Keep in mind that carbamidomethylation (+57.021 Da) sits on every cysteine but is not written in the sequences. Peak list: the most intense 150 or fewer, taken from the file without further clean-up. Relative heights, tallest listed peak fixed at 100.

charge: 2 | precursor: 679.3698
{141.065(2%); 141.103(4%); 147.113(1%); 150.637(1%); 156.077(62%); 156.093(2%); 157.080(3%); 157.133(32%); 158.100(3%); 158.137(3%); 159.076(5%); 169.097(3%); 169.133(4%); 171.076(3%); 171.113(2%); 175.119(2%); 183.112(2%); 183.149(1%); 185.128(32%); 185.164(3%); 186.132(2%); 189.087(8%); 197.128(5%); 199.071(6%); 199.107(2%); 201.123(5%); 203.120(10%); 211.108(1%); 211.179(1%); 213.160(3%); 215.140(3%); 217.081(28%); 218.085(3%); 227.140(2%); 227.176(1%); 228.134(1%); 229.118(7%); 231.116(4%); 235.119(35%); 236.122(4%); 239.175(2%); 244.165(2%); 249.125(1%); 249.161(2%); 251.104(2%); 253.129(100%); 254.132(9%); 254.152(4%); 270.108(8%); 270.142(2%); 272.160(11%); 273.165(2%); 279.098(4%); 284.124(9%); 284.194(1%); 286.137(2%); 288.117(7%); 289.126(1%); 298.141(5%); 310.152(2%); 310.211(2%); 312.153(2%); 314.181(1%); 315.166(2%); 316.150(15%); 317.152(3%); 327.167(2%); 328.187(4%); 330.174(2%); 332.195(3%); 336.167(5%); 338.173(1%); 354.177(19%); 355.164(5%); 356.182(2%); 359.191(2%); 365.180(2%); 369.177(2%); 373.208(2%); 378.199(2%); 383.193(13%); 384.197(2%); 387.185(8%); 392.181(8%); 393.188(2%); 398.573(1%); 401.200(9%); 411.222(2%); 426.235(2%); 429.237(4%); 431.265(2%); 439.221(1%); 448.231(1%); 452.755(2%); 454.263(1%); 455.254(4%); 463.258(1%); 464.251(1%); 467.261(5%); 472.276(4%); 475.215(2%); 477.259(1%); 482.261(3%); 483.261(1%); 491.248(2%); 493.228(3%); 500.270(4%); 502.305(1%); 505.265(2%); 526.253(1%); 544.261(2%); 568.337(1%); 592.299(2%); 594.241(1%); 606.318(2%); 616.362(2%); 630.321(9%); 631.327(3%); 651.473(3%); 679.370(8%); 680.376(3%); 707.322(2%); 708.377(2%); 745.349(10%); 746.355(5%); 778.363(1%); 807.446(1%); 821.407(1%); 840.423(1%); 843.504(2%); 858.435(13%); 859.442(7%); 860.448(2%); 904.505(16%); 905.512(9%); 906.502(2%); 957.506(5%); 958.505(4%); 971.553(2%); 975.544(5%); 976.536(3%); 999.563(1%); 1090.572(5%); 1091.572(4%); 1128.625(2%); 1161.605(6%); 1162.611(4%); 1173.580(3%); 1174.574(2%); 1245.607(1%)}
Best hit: VPADAPVLFLCR, probability 90%
Monoisotopic mass: 1356.7224 Da
Error: +2.0 ppm
Intensity explained: 11%
Bonds covered: 7 of 11
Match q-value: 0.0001
Taxon: Cupriavidus metallidurans
Stretches of unproven order: V1-P2, V7-F9, L10-C11
Peak labels: 169.133 = a2, 175.119 = y1, 197.128 = b2, 365.180 = b4-H2O, 383.193 = b4, 384.197 = b4 isotope, 448.231 = y3, 452.755 = y7++, 679.370 = p++, 807.446 = y6, 904.505 = y7, 905.512 = y7 isotope, 975.544 = y8, 1090.572 = y9, 1091.572 = y9 isotope, 1161.605 = y10, 1162.611 = y10 isotope

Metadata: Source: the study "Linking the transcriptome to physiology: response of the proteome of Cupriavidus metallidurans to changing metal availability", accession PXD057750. Sampled organism(s): Cupriavidus metallidurans CH34. Sample details: medium: Tris-buffered mineral salt medium with sodium gluconate. Protease used: trypsin. Instrument = Orbitrap Exploris 480; fragmentation = HCD.